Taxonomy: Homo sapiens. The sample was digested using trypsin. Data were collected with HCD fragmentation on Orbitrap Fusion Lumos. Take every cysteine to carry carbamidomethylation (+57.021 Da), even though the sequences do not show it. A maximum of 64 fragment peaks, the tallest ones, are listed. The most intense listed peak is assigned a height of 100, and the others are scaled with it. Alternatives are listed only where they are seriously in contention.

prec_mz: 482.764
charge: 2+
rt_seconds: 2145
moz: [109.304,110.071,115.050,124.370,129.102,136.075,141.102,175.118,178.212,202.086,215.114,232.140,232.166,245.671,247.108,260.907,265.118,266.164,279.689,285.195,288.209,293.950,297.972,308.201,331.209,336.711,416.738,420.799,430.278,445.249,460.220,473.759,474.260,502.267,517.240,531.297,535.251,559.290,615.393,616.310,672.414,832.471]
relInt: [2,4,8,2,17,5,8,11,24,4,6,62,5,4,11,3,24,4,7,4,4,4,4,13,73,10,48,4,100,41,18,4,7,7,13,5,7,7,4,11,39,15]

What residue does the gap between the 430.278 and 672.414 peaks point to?
The peaks are 242.136 apart, matching lysine (K) with a diglycine remnant of ubiquitin with residue mass 242.138.

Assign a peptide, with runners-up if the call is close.
EYK[GG]VVGR
Est. probability: 99%
Close rivals: nothing close

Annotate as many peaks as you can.
y4 = 430.28 | y3 = 331.21 | y2 = 232.14 | y5 = 672.41 | a2 = 265.12 | b3-H2O = 517.24 | y1 = 175.12 | b4-H2O = 616.31 | y5 2+ = 336.71 | b3 = 535.25 | y2-NH3 = 215.11 | Imm-Y = 136.08 | precursor-H2O 2+ = 473.76

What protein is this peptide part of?
Large ribosomal subunit protein eL20 (RPL18A, Q02543), residues 9 to 15.

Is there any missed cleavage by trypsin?
None.

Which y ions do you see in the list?
y1, y2, y3, y4 and y5.

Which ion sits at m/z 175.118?
For m/z 175.118, the assignment is y1: the last residue (R), charge 1+.